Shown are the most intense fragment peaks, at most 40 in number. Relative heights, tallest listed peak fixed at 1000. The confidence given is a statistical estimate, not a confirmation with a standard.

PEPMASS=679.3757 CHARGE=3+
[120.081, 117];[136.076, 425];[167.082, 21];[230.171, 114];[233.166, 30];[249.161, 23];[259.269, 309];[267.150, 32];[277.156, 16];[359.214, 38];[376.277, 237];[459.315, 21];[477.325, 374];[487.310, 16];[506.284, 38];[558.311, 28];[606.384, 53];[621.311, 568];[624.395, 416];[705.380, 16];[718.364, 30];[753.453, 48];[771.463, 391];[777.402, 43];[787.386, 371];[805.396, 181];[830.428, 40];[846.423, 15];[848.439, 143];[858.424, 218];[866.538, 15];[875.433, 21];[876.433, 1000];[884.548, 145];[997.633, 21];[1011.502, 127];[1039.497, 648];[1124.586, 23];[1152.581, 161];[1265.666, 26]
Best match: [TMT6plex]-EFDPSAYLLFFTK[TMT6plex] [confident]
PTMs: a TMT 6/10/11-plex tag on the N-terminus and a TMT 6/10/11-plex tag on K13
Molecular formula: C94[13C]8H148N16[15N]2O25
Monoisotopic mass: 2035.1072 Da
Precursor error: -1.0 ppm
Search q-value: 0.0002
Observed mass: 2035.105 Da
Peak annotations: Imm-F at 120.08; Imm-Y at 136.08; intact tag at 230.17; internal YL-CO at 249.16; internal YL at 277.16; b1 at 359.21; y1 at 376.28; y2-H2O at 459.32; y2 at 477.33; b2 at 506.28; y3-H2O at 606.38; b3 at 621.31; y3 at 624.40; b4 at 718.36; y4-H2O at 753.45; y4 at 771.46; a5 at 777.40; b5-H2O at 787.39; b5 at 805.40; a6 at 848.44; b6-H2O at 858.42; y5-H2O at 866.54; b6 at 876.43; y5 at 884.55; y6 at 997.63; a7 at 1011.50; b7 at 1039.50; a8 at 1124.59; b8 at 1152.58; b9 at 1265.67

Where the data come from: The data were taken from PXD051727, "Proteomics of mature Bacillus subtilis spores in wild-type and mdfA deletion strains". This sample is of Bacillus subtilis PY79 origin. Recorded for this sample: strain: PY79; material: mature spores; extract: high pH reversed-phase peptide fraction; fraction: 7. The protease used was trypsin. Spectra from Orbitrap Fusion.